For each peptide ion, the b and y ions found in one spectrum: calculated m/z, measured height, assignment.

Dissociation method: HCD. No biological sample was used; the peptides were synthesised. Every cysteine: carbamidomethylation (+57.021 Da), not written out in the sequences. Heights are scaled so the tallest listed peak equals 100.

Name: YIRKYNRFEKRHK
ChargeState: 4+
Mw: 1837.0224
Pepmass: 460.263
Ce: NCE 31
mz_array: [147.11, 284.69, 424.23, 440.27, 497.78, 518.96, 521.30, 557.82, 558.99, 564.65, 571.32, 635.84, 777.94]
intensity_array: [14, 19, 10, 10, 5, 14, 24, 10, 71, 38, 100, 43, 10]
label: ["y1", "y4++", "b9+++", "y3", "b7++", "b11+++", "y11+++", "y8++", "y12+++", "b12+++", "b8++", "b9++", "b11++"]

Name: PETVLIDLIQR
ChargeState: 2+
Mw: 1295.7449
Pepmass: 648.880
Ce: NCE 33
mz_array: [175.12, 227.10, 303.18, 328.15, 416.26, 427.22, 529.35, 540.30, 644.37, 653.39, 757.46, 768.41, 870.54, 969.61, 1070.66, 1199.70]
intensity_array: [17, 84, 10, 66, 11, 25, 44, 23, 54, 3, 79, 2, 100, 38, 84, 23]
label: ["y1", "b2", "y2", "b3", "y3", "b4", "y4", "b5", "y5", "b6", "y6", "b7", "y7", "y8", "y9", "y10"]

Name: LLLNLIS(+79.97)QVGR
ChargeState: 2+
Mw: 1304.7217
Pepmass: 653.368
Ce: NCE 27
mz_array: [175.12, 227.18, 232.14, 340.26, 454.30, 483.74, 540.28, 567.39, 626.27, 739.35, 852.43, 966.48, 1079.56]
intensity_array: [32, 100, 42, 25, 38, 19, 31, 38, 54, 34, 26, 73, 50]
label: ["y1", "b2", "y2", "b3", "b4", "y8++", "y9++", "b5", "y5", "y6", "y7", "y8", "y9"]

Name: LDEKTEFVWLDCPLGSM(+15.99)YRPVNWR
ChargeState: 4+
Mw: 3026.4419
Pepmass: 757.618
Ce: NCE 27
mz_array: [175.12, 229.12, 358.16, 486.26, 497.92, 551.27, 569.28, 574.78, 587.30, 612.80, 627.30, 631.33, 641.31, 671.36, 688.84, 689.33, 697.85, 716.35, 746.38, 771.37, 814.39, 826.40, 863.41, 873.92, 883.91, 940.45, 962.48, 1033.49, 1148.56, 1261.65, 1376.67, 1536.70]
intensity_array: [3, 6, 1, 2, 16, 10, 2, 10, 2, 3, 1, 4, 15, 3, 3, 8, 10, 4, 100, 4, 11, 41, 12, 2, 74, 24, 41, 10, 17, 3, 3, 2]
label: ["y1", "b2", "b3", "b4", "y12+++", "y13+++", "y8++", "b9++", "b5", "y9++", "y15+++", "b10++", "y10++", "y5", "b11++", "y16+++", "y11++", "b6", "y12++", "y18+++", "y19+++", "y13++", "b7", "b14++", "y14++", "y15++", "b8", "y16++", "b9", "b10", "b11", "b12"]

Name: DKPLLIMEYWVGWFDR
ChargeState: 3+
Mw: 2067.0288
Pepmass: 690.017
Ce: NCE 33
mz_array: [175.12, 244.13, 290.15, 437.21, 454.27, 567.35, 623.29, 680.32, 680.43, 779.38, 811.47, 940.52, 965.46, 1103.58, 1128.53, 1257.57, 1289.66]
intensity_array: [24, 1, 4, 13, 1, 7, 15, 100, 10, 40, 6, 10, 19, 12, 6, 3, 3]
label: ["y1", "b2", "y2", "y3", "b4", "b5", "y4", "y5", "b6", "y6", "b7", "b8", "y7", "b9", "y8", "y9", "b10"]

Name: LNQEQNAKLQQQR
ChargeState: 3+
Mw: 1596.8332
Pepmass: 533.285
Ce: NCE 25
mz_array: [175.12, 280.15, 303.18, 336.69, 356.19, 431.24, 463.74, 493.28, 520.28, 557.31, 559.29, 584.31, 613.29, 621.83, 648.34, 672.38, 685.86, 742.88, 926.47, 985.55, 1039.55]
intensity_array: [14, 5, 17, 8, 1, 49, 10, 15, 6, 1, 88, 4, 12, 18, 1, 100, 3, 45, 12, 7, 3]
label: ["y1", "y4++", "y2", "y5++", "b3", "y3", "b8++", "y8++", "b9++", "y9++", "y4", "b10++", "b5", "y10++", "b11++", "y5", "y11++", "y12++", "b8", "y8", "b9"]

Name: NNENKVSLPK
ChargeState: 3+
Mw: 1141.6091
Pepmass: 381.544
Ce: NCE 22
mz_array: [147.11, 179.13, 222.64, 229.09, 244.17, 272.18, 300.64, 336.23, 357.25, 358.14, 393.25, 444.28, 457.77, 472.18, 514.79, 543.35, 600.27, 785.49]
intensity_array: [7, 1, 6, 10, 86, 5, 2, 5, 19, 4, 30, 100, 29, 2, 57, 18, 4, 1]
label: ["y1", "y3++", "y4++", "b2", "y2", "y5++", "b5++", "y6++", "y3", "b3", "y7++", "y4", "y8++", "b4", "y9++", "y5", "b5", "y7"]

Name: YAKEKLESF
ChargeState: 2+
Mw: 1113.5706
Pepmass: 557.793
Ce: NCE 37
mz_array: [166.09, 235.11, 253.12, 363.20, 367.22, 382.16, 431.74, 440.74, 476.26, 492.25, 495.24, 620.34, 623.34, 733.42, 752.38, 862.47, 880.48, 949.50, 951.51]
intensity_array: [100, 30, 80, 7, 4, 3, 8, 18, 13, 26, 3, 6, 24, 13, 28, 13, 31, 2, 13]
label: ["y1", "b2", "y2", "b3", "b6++", "y3", "b7++", "y7++", "y8++", "b4", "y4", "b5", "y5", "b6", "y6", "b7", "y7", "b8", "y8"]

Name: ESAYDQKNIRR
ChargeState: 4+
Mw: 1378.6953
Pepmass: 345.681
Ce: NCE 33
mz_array: [175.12, 222.66, 272.17, 279.68, 331.22, 343.72, 364.87, 407.75, 444.30, 465.27, 546.80, 558.35, 582.32, 686.44]
intensity_array: [39, 2, 3, 16, 2, 25, 6, 80, 2, 100, 54, 4, 10, 3]
label: ["y1", "y3++", "y6+++", "y4++", "y2", "y5++", "y8+++", "y6++", "y3", "y7++", "y8++", "y4", "y9++", "y5"]

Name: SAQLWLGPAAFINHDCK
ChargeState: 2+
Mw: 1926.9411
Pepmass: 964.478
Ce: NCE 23
mz_array: [287.14, 307.14, 400.22, 422.17, 559.23, 586.30, 671.83, 673.27, 699.38, 756.40, 764.87, 786.36, 821.41, 885.44, 933.42, 995.53, 1004.46, 1142.60, 1172.55, 1229.57, 1342.66, 1528.74, 1621.81]
intensity_array: [18, 18, 29, 4, 6, 39, 4, 16, 47, 26, 22, 7, 13, 11, 10, 3, 8, 3, 44, 100, 37, 12, 2]
label: ["b3", "y2", "b4", "y3", "y4", "b5", "y12++", "y5", "b6", "b7", "y13++", "y6", "y14++", "y15++", "y7", "b10", "y8", "b11", "y10", "y11", "y12", "y13", "b15"]

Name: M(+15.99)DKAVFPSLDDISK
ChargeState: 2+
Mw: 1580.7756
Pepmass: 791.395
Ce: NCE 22
mz_array: [147.11, 234.14, 263.07, 347.23, 391.16, 462.20, 462.26, 561.27, 577.28, 618.28, 660.36, 674.83, 708.34, 717.88, 718.34, 777.40, 805.39, 874.45, 892.42, 1005.51, 1021.52, 1120.59, 1191.63, 1235.56, 1348.65, 1435.68]
intensity_array: [9, 29, 11, 15, 24, 32, 10, 78, 6, 7, 43, 2, 65, 4, 7, 6, 4, 100, 2, 4, 89, 41, 41, 15, 13, 6]
label: ["y1", "y2", "b2", "y3", "b3", "b4", "y4", "b5", "y5", "b11++", "y12++", "b12++", "b6", "y13++", "b13++", "y7", "b7", "y8", "b8", "b9", "y9", "y10", "y11", "b11", "b12", "b13"]

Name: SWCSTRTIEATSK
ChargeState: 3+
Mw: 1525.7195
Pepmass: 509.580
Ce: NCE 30
mz_array: [147.11, 234.14, 274.12, 335.19, 406.23, 503.78, 535.27, 547.30, 627.31, 720.35, 749.40]
intensity_array: [7, 8, 15, 2, 3, 2, 3, 20, 100, 6, 2]
label: ["y1", "y2", "b2", "y3", "y4", "y9++", "y5", "y10++", "y11++", "y12++", "y7"]